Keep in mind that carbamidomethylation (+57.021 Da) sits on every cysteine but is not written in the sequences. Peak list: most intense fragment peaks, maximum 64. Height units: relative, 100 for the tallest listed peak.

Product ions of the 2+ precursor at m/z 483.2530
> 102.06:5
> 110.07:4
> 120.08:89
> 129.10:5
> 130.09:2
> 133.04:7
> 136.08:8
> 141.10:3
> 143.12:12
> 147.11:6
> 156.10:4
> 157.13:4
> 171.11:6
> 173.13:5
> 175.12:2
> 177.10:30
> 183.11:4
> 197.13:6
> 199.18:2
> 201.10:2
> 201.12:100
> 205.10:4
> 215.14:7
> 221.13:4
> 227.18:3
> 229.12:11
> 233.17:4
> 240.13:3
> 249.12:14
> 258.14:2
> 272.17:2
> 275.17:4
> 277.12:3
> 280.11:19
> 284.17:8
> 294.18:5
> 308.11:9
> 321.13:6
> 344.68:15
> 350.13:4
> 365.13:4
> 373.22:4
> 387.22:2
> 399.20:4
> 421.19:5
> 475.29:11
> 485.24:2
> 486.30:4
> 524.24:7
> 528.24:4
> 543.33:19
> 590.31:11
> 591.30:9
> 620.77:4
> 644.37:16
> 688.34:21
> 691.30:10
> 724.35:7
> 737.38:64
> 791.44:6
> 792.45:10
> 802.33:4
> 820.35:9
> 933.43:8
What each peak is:
  147.11 y1 +K
  275.17 y2 +Q
  475.29 y4 +SL
  590.31 y5 +D
  737.38 y6 +F
  229.12 b2 +DI
  129.10 y1-H2O
  130.09 y1-NH3
  258.14 y2-NH3
  201.12 a2
  350.13 int FDS
  120.08 imm F
Candidate peptides: {"DIFDSLQK": 0.98}
Modifications: none
Formula: C43H68N10O15
Error: +5.1 ppm
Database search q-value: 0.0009
Measured neutral mass: 964.491 Da
Likely also present: GFCFLEYEDHK (3+), giving b2 205.10, y2 284.17, b3 365.13, y3 399.20, y4 528.24, y5 691.30, y6 820.35, y7 933.43

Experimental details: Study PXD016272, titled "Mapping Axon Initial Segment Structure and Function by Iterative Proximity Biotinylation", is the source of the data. Source species: Rattus norvegicus. Experimental condition: strain: Sprague-Dawley; material: primary hippocampal neurons; extract: streptavidin pull-down of biotinylated proteins. Proteolytic enzyme: trypsin. The fragments were produced by HCD.